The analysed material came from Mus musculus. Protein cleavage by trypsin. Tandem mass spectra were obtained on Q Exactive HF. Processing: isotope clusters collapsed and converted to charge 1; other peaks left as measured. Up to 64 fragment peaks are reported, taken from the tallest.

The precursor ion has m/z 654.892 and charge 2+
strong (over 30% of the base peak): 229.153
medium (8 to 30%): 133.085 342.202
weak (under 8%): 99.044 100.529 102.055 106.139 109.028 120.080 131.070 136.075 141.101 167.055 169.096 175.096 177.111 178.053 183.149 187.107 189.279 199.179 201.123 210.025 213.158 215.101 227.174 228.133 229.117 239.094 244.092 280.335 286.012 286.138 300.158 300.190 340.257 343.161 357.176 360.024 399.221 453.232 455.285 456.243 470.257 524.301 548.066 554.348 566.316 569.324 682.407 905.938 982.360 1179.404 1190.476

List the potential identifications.
VQDLLLLDVAPL [99%]

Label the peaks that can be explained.
141.101 = int. AP-28 | 169.096 = int. AP | 187.107 = int. DV-28 | 199.179 = int. LL-28 | 201.123 = int. DL-28 | 215.101 = int. DV | 227.174 = int. LL | 228.133 = b2 | 229.117 = int. DL | 229.153 = y2 | 244.092 = int. QD | 286.138 = int. DVA | 300.190 = y3 | 340.257 = int. LLL | 342.202 = int. DLL | 343.161 = b3 | 357.176 = int. QDL | 399.221 = int. LDVA | 455.285 = int. DLLL | 456.243 = b4 | 470.257 = int. QDLL | 569.324 = b5 | 682.407 = b6

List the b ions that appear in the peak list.
b2, b3, b4, b5 and b6.

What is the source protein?
Heat shock 70 kDa protein 1-like (Hspa1l, P16627), residues 390 to 401 (not unique: other genes encoding it, 7).